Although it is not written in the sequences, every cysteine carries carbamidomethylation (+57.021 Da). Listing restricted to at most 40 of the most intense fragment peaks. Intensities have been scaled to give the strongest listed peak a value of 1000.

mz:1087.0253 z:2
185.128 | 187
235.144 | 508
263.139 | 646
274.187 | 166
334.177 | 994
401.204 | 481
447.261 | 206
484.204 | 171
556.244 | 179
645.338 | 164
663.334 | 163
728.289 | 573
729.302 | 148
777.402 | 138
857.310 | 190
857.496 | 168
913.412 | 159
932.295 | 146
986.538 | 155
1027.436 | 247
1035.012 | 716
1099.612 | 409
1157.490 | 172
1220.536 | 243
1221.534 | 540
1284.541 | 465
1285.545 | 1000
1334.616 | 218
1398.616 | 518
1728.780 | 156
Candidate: YVALTDILGAEDALGDM(+15.99)DFK
Probability correct: 90%
Could also be: none in contention
Calculated mass: 2172.0297 Da | Error: +2.9 ppm | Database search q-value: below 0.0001 | Protein: Polyribonucleotide nucleotidyltransferase (pnp, A0A9R0UBP2) | Neutral mass: 2172.036 Da
Labelled peaks: 235.144 = a2, 263.139 = b2, 334.177 = b3, 401.204 = ALTD internal, 447.261 = b4, 556.244 = y4, 663.334 = b6, 728.289 = y6, 1027.436 = y9, 1220.536 = y12-CH4SO, 1284.541 = y12

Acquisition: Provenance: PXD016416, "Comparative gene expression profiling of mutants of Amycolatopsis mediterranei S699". The specimen is from Amycolatopsis mediterranei S699. Proteome profiling compares wild type Amycolatopsis mediterranei S699 with the mutant DCO#34, which produces 24-desmethylrifamycin B, at 42 h and 96 h of growth to study how rifamycin and its analog are made. A strain that does not produce the analog serves as negative control. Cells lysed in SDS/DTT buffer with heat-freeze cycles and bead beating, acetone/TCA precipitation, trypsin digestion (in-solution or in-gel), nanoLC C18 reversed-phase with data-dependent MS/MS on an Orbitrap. Experimental condition: material: cells. Peptides were produced with trypsin as the protease. Acquired on Q Exactive.